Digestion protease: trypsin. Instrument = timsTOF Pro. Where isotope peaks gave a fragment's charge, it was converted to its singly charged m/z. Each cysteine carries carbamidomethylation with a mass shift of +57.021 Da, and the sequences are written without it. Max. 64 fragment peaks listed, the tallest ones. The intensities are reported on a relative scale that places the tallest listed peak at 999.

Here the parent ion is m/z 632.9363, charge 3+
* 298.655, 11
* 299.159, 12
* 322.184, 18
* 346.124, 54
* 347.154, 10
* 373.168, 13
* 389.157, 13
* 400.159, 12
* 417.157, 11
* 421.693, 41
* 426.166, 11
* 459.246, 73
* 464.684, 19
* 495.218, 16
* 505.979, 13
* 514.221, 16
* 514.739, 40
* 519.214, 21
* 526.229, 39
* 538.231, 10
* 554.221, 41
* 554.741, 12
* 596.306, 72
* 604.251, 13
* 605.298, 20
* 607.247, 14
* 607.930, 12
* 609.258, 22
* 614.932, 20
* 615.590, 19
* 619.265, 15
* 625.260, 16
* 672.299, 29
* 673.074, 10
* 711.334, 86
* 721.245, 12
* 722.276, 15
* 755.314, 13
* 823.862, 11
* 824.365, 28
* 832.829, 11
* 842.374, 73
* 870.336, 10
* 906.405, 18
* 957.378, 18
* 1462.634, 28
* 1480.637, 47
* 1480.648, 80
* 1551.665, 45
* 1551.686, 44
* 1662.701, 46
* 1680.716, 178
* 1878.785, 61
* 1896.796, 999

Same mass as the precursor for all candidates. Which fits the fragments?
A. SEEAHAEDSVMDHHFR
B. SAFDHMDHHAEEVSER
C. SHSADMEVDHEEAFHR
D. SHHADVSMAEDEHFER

A, namely SEEAHAEDSVMDHHFR. In terms of matched b and y ions, the counts are 16 for A, 0 for B, 1 for C and 0 for D.

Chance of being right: 99%
Fragment matches: 298.655 [y4++]; 322.184 [y2]; 346.124 [b3]; 417.157 [b4]; 421.693 [y6++]; 426.166 [b8-H2O++]; 459.246 [y3]; 514.739 [y8++]; 519.214 [b10-H2O++]; 526.229 [a5]; 554.221 [b5]; 596.306 [y4]; 607.247 [b6-H2O]; 625.260 [b6]; 672.299 [y11++]; 711.334 [y5]; 824.365 [y6-H2O]; 842.374 [y6]; 1462.634 [y12-H2O]; 1480.637 [y12]; 1551.686 [y13]; 1662.701 [y14-H2O]; 1680.716 [y14]; 1896.796 [precursor]